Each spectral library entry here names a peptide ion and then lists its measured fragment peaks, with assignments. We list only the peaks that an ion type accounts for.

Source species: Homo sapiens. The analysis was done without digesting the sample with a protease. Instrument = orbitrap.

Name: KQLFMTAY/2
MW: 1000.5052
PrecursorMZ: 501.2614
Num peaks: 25
74.061 13 imm(T)
84.045 6 imm(Q-NH3)
84.081 31 imm(K-NH3)
86.097 74 imm(L/I)
104.053 11 imm(M)
120.081 31 imm(F)
136.076 71 imm(Y)
145.097 8 int TA-CO
173.092 11 int TA
182.081 100 y1
233.095 3 int MT
233.164 4 int LF-CO
240.134 4 b2-NH3
253.119 20 y2
257.161 3 b2
261.160 4 int LF
370.245 6 b3
389.221 5 int QLF
517.312 17 b4
648.353 13 b5
731.395 20 b6-H2O
732.380 7 b6-NH3
749.401 10 b6
802.429 4 b7-H2O
820.431 11 b7
Conf.: 99%

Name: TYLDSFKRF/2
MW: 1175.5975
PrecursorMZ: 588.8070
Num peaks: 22
84.081 6 imm(K-NH3)
86.097 35 imm(L/I)
120.081 13 imm(F)
136.076 36 imm(Y)
166.086 3 y1
201.124 2 int LD-CO
229.119 2 int LD
237.124 100 a2
265.118 31 b2
322.187 2 y2
342.693 3 y5++
400.207 3 y6++
450.281 6 y3
538.282 2 y8++
597.345 5 y4
684.384 43 y5
781.393 2 y6-H2O
782.386 3 y6-NH3
799.408 54 y6
895.463 2 y7-NH3
912.493 87 y7
1176.597 15 precursor
Conf.: 99%